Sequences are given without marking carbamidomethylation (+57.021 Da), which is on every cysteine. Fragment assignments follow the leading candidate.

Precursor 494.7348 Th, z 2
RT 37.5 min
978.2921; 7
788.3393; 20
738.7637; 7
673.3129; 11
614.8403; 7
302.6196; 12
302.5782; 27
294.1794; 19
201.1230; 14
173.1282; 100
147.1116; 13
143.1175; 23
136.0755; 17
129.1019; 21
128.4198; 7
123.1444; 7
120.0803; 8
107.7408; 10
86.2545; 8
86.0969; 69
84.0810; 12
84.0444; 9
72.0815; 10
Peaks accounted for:
ion	m/z
y1	147.11
y2	294.18
y5	673.31
y6	788.34
b2	201.12
y1-H2O	129.10
a2	173.13
E-H2O immonium	84.04
K-NH3 immonium	84.08
L/I immonium	86.10
F immonium	120.08
Y immonium	136.08
Plausible peptides:
1. SLDSYEFK: 0.98
Chemical formula: C45H65N9O16
Precursor error: +0.1 ppm
Intensity explained: 72%
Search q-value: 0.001
Protein: Leukotriene A(4) hydrolase (ASPBRDRAFT_200201, A0A1L9U763)
Protein's organism: Aspergillus brasiliensis
Residues the ladder does not order: S1-L2, S4-E6

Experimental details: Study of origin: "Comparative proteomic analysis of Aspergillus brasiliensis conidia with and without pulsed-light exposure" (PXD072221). Source species: Aspergillus brasiliensis CBS 101740. Sample conditions: strain: CBS 101740; material: conidia; treatment: untreated control; dose: 0 J/cm2. Protein digestion was performed with trypsin. The instrument used was Q Exactive HF.